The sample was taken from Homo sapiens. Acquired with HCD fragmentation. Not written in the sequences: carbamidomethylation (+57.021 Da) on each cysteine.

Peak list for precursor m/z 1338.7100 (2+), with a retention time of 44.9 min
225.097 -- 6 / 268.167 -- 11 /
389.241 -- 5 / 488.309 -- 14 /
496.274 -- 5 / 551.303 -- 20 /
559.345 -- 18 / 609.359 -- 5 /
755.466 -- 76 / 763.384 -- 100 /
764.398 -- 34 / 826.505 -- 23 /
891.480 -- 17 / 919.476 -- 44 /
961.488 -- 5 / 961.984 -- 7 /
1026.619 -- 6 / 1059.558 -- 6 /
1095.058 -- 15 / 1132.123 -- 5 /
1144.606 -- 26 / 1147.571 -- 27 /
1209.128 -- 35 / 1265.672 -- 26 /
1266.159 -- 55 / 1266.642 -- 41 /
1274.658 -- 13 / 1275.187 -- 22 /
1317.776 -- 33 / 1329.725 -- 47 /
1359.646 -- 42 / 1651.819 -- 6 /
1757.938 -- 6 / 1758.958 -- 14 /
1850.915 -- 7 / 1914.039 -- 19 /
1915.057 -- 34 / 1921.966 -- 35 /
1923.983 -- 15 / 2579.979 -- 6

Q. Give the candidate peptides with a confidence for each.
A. {"SHLGRPDGVPMPDKYSLAPVAVELK": "98%"}

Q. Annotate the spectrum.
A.
225.097 → b2
268.167 → internal APV
389.241 → y3
488.309 → y4
496.274 → internal PVAVE
551.303 → b5
559.345 → y5
609.359 → internal PVAVEL
755.466 → y7
763.384 → b7
826.505 → y8
891.480 → a9
919.476 → b9
961.488 → b18++
961.984 → b18++ iso1
1026.619 → y10
1059.558 → b20++
1095.058 → b21++
1144.606 → b22++
1147.571 → b11
1209.128 → b23++
1265.672 → b24++
1317.776 → y12
1329.725 → precursor-H2O++
1359.646 → b13
1757.938 → y16
1850.915 → b17
1914.039 → y18
1915.057 → y18 iso1
1921.966 → b18

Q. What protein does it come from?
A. Phosphoglycerate kinase 2 (PGK2, P07205), residues 62 to 86.

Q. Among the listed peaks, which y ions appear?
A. y3, y4, y5, y7, y8, y10, y12, y16 and y18.

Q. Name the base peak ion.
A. m/z 763.384 represents b7, namely the first 7 residues (SHLGRPD), charge 1+.